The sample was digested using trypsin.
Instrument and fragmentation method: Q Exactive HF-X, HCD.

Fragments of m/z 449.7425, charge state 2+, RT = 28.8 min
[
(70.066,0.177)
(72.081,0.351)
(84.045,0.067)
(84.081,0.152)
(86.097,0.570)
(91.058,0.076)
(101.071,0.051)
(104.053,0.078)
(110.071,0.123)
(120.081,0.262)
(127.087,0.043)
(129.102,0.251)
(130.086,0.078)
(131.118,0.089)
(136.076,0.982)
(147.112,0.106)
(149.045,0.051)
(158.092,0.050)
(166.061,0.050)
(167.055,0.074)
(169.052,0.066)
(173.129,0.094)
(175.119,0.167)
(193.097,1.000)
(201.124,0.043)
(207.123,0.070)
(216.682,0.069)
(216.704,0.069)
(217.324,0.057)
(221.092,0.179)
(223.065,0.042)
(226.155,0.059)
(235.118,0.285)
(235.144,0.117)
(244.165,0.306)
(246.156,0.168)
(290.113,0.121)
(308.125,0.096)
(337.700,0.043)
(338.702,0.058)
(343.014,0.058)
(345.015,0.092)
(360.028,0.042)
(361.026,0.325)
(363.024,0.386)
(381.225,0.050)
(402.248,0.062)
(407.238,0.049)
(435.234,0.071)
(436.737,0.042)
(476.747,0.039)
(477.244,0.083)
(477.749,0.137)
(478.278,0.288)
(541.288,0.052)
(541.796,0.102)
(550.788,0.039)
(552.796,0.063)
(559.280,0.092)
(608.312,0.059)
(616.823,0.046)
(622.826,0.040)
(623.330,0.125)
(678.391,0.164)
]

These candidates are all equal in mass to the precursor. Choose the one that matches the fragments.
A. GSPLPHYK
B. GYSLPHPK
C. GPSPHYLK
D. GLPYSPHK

B

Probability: 99%
Peak annotations:
- P immonium, 70.066
- K-NH3 immonium, 84.081
- L/I immonium, 86.097
- H immonium, 110.071
- y1-H2O, 129.102
- y1-NH3, 130.086
- Y immonium, 136.076
- y1, 147.112
- int. SL-CO, 173.129
- a2, 193.097
- int. SL, 201.124
- int. PH-CO, 207.123
- b2, 221.092
- y2-H2O, 226.155
- int. PH, 235.118
- y2, 244.165
- b3-H2O, 290.113
- b3, 308.125
- y3, 381.225
- int. SLPH, 435.234
- y4, 478.278
- y6, 678.391